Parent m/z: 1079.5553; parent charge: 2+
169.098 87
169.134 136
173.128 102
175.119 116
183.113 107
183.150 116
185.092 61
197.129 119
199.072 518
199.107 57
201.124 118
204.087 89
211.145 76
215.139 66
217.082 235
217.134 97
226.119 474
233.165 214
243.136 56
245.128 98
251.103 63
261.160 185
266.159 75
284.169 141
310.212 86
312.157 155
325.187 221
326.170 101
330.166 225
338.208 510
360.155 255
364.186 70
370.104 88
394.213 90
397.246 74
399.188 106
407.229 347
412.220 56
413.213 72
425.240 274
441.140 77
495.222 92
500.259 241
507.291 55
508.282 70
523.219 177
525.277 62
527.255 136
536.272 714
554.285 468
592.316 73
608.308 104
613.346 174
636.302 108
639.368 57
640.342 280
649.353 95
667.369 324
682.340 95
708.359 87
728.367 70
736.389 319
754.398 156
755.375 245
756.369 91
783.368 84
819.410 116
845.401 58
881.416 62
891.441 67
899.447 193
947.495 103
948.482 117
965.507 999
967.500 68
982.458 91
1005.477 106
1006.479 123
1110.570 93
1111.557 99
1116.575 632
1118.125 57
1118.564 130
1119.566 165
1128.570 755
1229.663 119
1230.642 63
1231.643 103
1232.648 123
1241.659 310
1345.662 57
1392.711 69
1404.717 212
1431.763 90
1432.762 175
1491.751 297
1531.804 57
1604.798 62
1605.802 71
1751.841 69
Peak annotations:
m/z 965.51: y8
m/z 1128.57: y9
m/z 536.27: b5-H2O
m/z 199.07: SE-H2O internal
m/z 338.21: b3
m/z 554.29: b5
m/z 407.23: b4-H2O
m/z 667.37: b6
m/z 736.39: b7-H2O
m/z 1241.66: y10
m/z 1491.75: y12
m/z 640.34: y5
m/z 425.24: b4
m/z 755.38: y6
m/z 217.08: SE internal
m/z 330.17: LSE internal
m/z 1404.72: y11
m/z 899.45: b8-H2O
m/z 754.40: b7
m/z 312.16: LSE-H2O internal
m/z 284.17: y2
m/z 527.26: y4
m/z 197.13: a2
m/z 201.12: LS internal
m/z 948.48: y8-NH3
m/z 183.15: PI-CO internal
m/z 183.11: LS-H2O internal
m/z 947.50: y8-H2O
m/z 173.13: LS-CO internal
m/z 326.17: PID internal
m/z 649.35: b6-H2O
m/z 682.34: PIDLNE internal
m/z 310.21: a3
m/z 211.15: PI internal
m/z 266.16: y2-H2O
m/z 397.25: a4
m/z 413.21: y3
m/z 364.19: LSY internal
m/z 967.50: y16^2+
m/z 215.14: EL-CO internal
m/z 251.10: SY internal
m/z 639.37: a6
m/z 243.14: EL internal
Call: [Gln->pyro-Glu]-QLLSELSYIYPIDLNEHK
Match confidence: 99%
Modifications: cyclisation to pyroglutamate on the N-terminus
Chemical formula: C100H152N22O31
Mass error: -1.5 ppm
Protein match: UV radiation resistance-associated gene protein (UVRAG, Q9P2Y5)
Organism: Homo sapiens
Measured neutral mass: 2157.096 Da
Order not shown by the fragments: Q1-L2, P11-I12, H17-K18

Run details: The sample was obtained from Homo sapiens. Experimental condition: material: cell line; strain: OVCAR5. The sample was digested using trypsin. Peptides were fragmented with HCD.